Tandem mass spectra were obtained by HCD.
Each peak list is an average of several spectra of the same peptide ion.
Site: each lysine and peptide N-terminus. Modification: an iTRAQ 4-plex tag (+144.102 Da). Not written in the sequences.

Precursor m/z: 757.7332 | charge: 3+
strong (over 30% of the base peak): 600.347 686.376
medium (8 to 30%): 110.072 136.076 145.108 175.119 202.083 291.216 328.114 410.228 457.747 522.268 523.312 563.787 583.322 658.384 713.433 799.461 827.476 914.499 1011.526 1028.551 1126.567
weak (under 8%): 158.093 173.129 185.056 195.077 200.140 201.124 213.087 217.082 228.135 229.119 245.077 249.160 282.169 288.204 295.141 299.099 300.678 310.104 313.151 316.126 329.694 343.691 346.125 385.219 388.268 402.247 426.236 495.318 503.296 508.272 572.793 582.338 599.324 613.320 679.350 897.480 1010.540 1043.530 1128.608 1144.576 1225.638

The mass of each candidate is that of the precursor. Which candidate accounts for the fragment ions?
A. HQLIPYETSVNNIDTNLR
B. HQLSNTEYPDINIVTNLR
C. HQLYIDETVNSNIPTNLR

HQLYIDETVNSNIPTNLR (C). Count of matched b and y ions: 9 for A, 7 for B and 21 for C.

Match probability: 99%
Labelled peaks: {"110.072": "immonium H", "136.076": "immonium Y", "145.108": "whole tag", "158.093": "y1-NH3", "173.129": "internal TV-CO", "175.119": "y1", "200.140": "internal NI-CO", "201.124": "internal TV", "202.083": "internal NS", "217.082": "internal DE-CO", "228.135": "internal NI", "229.119": "internal ID", "245.077": "internal DE", "282.169": "b1", "288.204": "y2", "295.141": "internal PTN-H2O", "300.678": "y5(2+)", "313.151": "internal PTN", "316.126": "internal NSN", "328.114": "internal DET-H2O", "343.691": "b4(2+)", "346.125": "internal DET", "385.219": "y3-NH3", "402.247": "y3", "410.228": "b2", "426.236": "internal NIPT", "457.747": "b6(2+)", "495.318": "a3", "503.296": "y4", "522.268": "b7(2+)", "523.312": "b3", "563.787": "b8-H2O(2+)", "572.793": "b8(2+)", "582.338": "y5-H2O", "583.322": "y5-NH3", "600.347": "y5", "613.320": "b9-H2O(2+)", "658.384": "a4", "679.350": "b10(2+)", "686.376": "b4", "713.433": "y6", "799.461": "b5", "827.476": "y7", "1010.540": "y9-H2O", "1011.526": "y9-NH3", "1028.551": "y9", "1043.530": "b7", "1126.567": "b8-H2O", "1144.576": "b8", "1225.638": "b9-H2O"}